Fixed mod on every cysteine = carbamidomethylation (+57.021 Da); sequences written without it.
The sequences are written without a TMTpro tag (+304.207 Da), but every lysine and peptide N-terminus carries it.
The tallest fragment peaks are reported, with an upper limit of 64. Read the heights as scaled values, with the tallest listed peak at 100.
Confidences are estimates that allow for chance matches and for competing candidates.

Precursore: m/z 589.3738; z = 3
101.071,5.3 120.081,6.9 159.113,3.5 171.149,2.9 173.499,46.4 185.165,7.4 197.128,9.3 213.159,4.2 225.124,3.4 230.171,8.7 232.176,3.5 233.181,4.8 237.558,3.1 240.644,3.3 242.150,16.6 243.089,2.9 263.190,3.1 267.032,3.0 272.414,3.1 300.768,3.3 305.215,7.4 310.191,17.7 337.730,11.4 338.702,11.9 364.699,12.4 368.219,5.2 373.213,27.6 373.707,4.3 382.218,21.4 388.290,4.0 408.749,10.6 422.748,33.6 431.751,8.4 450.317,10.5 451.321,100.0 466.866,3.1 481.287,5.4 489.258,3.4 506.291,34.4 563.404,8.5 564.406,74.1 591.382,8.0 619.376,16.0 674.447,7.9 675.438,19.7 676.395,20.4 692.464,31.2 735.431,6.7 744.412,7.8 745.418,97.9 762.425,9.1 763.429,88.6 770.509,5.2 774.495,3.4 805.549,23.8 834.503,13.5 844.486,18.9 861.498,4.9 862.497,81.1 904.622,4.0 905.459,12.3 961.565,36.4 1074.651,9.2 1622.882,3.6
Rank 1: SNLGSVVLQLK
P(correct): 99%
Close rivals: none close
Formula: C67[13C]14H142N16[15N]4O22
Calculated mass: 1765.0959 Da
Backbone bonds with an ion: 9 of 10
Protein: ATP-dependent RNA helicase DHX15 (Dhx15, O35286)
Position in protein: 505-515
Species: Mus musculus
Residues whose order the peaks leave open: S1-N2
Assigned peaks:
ion	m/z
imm. Q	101.071
int. VL-CO	185.165
int. VL	213.159
int. LQ	242.150
whole tag	305.215
y1	451.321
b2	506.291
y2	564.406
a3	591.382
b3	619.376
y3-NH3	675.438
b4	676.395
y3	692.464
a5	735.431
b5-H2O	745.418
b5	763.429
y4	805.549
a6	834.503
b6-H2O	844.486
b6	862.497
y5	904.622
b7	961.565
b8	1074.651

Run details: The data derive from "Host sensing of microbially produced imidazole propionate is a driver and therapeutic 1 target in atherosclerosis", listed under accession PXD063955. Sample organism: Mus musculus. Proteins were cut into peptides with trypsin. The mass spectrometer used was Orbitrap Fusion, with HCD as the fragmentation method.